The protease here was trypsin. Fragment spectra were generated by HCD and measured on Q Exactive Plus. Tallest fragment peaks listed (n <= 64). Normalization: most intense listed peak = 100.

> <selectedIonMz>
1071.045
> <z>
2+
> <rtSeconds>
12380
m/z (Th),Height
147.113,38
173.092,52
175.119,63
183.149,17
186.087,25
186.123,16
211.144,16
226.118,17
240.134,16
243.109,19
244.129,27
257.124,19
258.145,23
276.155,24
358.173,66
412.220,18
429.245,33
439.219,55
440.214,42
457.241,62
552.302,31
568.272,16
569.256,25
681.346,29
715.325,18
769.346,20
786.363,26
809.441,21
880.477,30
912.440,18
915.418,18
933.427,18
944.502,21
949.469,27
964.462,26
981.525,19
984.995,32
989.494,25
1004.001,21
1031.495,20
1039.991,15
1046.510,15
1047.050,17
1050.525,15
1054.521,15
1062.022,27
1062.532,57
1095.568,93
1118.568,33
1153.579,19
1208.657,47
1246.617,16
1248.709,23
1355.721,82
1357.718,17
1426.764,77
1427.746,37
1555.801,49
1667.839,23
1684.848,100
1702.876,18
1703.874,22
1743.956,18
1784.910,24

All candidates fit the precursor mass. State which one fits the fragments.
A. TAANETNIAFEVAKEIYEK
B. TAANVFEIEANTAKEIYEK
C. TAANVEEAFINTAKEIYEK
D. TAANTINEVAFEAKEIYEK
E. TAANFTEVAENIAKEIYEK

Candidate C. Looking at matched b and y ions, we get 13 for A, 18 for B, 24 for C, 13 for D and 13 for E.

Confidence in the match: secure, 99%
Matched peaks: 147.113 = y1 | 276.155 = y2 | 439.219 = y3 | 552.302 = y4 | 681.346 = y5 | 809.441 = y6 | 880.477 = y7 | 981.525 = y8 | 1095.568 = y9 | 1208.657 = y10 | 1355.721 = y11 | 1426.764 = y12 | 1555.801 = y13 | 1684.848 = y14 | 984.995 = y17²⁺ | 173.092 = b2 | 244.129 = b3 | 358.173 = b4 | 457.241 = b5 | 715.325 = b7 | 786.363 = b8 | 933.427 = b9 | 1046.510 = b10 | 1702.876 = b16 | 258.145 = y2-H2O | 226.118 = b3-H2O | 440.214 = b5-NH3 | 568.272 = b6-H2O | 569.256 = b6-NH3 | 915.418 = b9-H2O | 429.245 = a5 | 1062.532 = precursor-NH3²⁺ | 186.087 = int(AN) | 257.124 = int(AAN) | 1703.874 = b16 iso1